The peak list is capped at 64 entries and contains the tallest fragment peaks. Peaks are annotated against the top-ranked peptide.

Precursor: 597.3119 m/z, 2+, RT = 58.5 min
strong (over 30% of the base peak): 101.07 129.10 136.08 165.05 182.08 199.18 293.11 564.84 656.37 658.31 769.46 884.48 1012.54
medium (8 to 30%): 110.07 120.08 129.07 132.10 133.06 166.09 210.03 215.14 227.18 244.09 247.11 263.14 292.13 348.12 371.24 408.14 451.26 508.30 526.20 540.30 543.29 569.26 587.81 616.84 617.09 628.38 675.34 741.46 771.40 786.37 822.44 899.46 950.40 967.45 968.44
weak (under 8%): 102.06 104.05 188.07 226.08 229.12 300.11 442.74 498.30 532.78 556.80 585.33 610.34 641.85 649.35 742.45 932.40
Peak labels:
182.08,y1
967.45,y8
227.18,b2
498.30,b4
656.37,b6
769.46,b7
884.48,b8
442.74,b8(2+)
1012.54,b9
292.13,y2-H2O
293.11,y2-NH3
408.14,y3-NH3
199.18,a2
741.46,a7
229.12,internal ID
244.09,internal DQ
101.07,immonium Q
136.08,immonium Y
Proposed peptides:
- LIDRSALDQY (confidence 0.99)
Calculated monoisotopic mass: 1192.6088 Da; Matched intensity: 52%; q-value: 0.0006; Source protein: Plectin (PLEC, Q15149); Organism: Homo sapiens; Stretches of unproven order: D3-R4, S5-A6

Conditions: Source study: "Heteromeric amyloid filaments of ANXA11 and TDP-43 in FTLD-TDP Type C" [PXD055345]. Origin (species): Homo sapiens. Conditions of this sample: material: prefrontal cortex, sarkosyl-insoluble filament extract; clinical group: FTLD-TDP type C; extract: sarkosyl-insoluble, chymotrypsin digest; fraction: 2. enzyme=chymotrypsin. Measured on Q Exactive Plus (HCD).